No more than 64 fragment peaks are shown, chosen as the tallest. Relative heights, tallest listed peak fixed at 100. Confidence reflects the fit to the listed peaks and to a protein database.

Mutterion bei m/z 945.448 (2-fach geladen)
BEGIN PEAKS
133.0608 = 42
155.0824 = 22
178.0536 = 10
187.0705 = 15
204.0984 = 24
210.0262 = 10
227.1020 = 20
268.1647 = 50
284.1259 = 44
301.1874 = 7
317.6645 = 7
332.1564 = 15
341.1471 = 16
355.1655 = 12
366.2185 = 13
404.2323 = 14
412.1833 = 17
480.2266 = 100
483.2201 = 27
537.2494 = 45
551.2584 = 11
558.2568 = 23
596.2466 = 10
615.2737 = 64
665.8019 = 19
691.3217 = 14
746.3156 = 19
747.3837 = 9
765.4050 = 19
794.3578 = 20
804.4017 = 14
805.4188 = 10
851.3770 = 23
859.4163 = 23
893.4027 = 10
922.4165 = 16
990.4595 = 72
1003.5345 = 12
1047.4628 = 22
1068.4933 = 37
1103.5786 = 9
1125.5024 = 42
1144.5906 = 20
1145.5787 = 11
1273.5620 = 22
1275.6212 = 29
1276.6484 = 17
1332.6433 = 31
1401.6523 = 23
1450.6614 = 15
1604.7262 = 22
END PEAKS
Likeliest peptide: ATIPGPPMGPGPAMGPEGAAN - very high
Modifications: none
Theoretical neutral mass: 1888.8812 Da
Explained intensity: 62%
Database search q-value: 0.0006
Observed mass: 1888.881 Da
Peptide ends: one end was not made by the enzyme
Fragment ions: y1 (133.0608); y2 (204.0984); y4 (332.1564); y6 (558.2568); y7 (615.2737); y8 (746.3156); y12 (1068.4933); y13 (1125.5024); y16 (1450.6614); y18 (1604.7262); b8 (765.4050); b13 (1144.5906); b14 (1275.6212); b15 (1332.6433); y2-NH3 (187.0705); b2-H2O (155.0824); b3-H2O (268.1647); b8-H2O (747.3837); b9-H2O (804.4017); internal PE (227.1020); internal GPE (284.1259); internal GPEG (341.1471); internal PGPPM (480.2266); internal PGPPMG (537.2494)

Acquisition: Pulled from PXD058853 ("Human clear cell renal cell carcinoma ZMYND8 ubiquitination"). The sample analysed here came from Homo sapiens. Proteolysis was carried out with trypsin. The instrument in this experiment was LTQ Orbitrap Elite. Processing: isotope clusters collapsed and converted to charge 1; other peaks left as measured.